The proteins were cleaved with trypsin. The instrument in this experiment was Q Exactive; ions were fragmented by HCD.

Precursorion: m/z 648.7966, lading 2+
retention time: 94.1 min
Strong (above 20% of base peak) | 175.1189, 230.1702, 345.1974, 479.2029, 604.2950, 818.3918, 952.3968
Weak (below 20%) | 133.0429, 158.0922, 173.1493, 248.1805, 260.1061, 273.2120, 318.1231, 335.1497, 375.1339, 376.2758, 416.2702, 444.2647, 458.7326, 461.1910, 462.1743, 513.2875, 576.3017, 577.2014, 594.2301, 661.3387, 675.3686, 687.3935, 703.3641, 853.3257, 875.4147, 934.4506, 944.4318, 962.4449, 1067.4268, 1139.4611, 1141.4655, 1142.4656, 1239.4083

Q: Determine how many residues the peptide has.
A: 9 residues.

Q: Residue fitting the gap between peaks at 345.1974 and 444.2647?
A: The peaks are 99.0673 apart, matching valine (V) with residue mass 99.0684.

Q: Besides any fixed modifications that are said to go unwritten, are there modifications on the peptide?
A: Yes. Mods: a TMT 6/10/11-plex tag on the N-terminus, carbamidomethylation on C3 and carbamidomethylation on C8.

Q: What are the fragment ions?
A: 175.1189 y1 +R | 335.1497 y2 +C(+57.02) | 479.2029 y4 +GS | 594.2301 y5 +D | 853.3257 y7 +C(+57.02)V | 952.3968 y8 +V | 345.1974 b1 +(+229.16)-D | 444.2647 b2 +V | 604.2950 b3 +C(+57.02) | 703.3641 b4 +V | 818.3918 b5 +D | 875.4147 b6 +G | 962.4449 b7 +S | 158.0922 y1-NH3 | 318.1231 y2-NH3 | 461.1910 y4-H2O | 462.1743 y4-NH3 | 577.2014 y5-NH3 | 944.4318 b7-H2O | 416.2702 a2 | 576.3017 a3 | 675.3686 a4 | 934.4506 a7 | 260.1061 VC(+57.02) internal | 375.1339 C(+57.02)VD internal | 133.0429 C(cam) immonium | 230.1702 tag ion

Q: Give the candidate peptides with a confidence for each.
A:
1. (+229.16)-DVC(+57.02)VDGSC(+57.02)R	99%

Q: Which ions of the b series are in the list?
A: b1, b2, b3, b4, b5, b6 and b7.

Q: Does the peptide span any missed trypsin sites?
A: None were missed.

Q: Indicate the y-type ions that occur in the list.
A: y1, y2, y4, y5, y7 and y8.